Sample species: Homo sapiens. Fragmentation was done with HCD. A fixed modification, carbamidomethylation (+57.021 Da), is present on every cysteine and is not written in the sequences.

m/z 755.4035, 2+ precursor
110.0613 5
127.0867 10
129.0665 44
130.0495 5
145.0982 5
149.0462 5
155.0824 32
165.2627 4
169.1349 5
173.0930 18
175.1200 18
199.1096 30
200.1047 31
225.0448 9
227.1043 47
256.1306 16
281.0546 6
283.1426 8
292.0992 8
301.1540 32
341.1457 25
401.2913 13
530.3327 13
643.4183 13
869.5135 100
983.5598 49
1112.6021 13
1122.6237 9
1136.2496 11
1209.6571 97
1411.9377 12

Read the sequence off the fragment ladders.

The precursor is at m/z 755.4035, its charge is 2+, and its neutral mass is 1508.792 Da.

y ions, from the C-terminus, starting at water plus a proton (19.018):
y1 175.1200: +156.1022 = R
y3 401.2913: +226.1713 = a gap consistent with L/I + L/I
y4 530.3327: +129.0414 = E
y5 643.4183: +113.0856 = L/I
y7 869.5135: +226.0952 = possibly E + P
y8 983.5598: +114.0463 = N
y9 1112.6021: +129.0423 = E
y10 1209.6571: +97.0550 = P
Gap between the last y ion and the whole peptide (MH+): 300.14 = residues left unassigned

b fragments, read from the N-terminus, starting with one proton (1.007):
b 129.0665: +128.0592 = possibly Q, or A + G
b 200.1047: +71.0382 = A
b 301.1540: +101.0493 = T

The steps fix <gap 128.0592>ATPEN<gap 226.0952>LE<gap 226.1713>R, where a mass stands for residues that they leave open. Read L as L or I.

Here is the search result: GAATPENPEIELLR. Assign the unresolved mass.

GA weighs 128.059, for the gap of 128.0592.
PE weighs 226.095, for the gap of 226.0952.
LL weighs 226.168, for the gap of 226.1713.
The whole peptide comes to 1508.783 Da, against 1508.792 measured.

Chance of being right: 0.99
Fragment ions: b2 129.0665 | int AT-CO 145.0982 | int AT-H2O 155.0824 | int AT 173.0930 | y1 175.1200 | int TP 199.1096 | b3 200.1047 | int PE 227.1043 | b4-H2O 283.1426 | b4 301.1540 | int PEN 341.1457 | y3 401.2913 | y4 530.3327 | y5 643.4183 | y7 869.5135 | y8 983.5598 | y9 1112.6021 | y10 1209.6571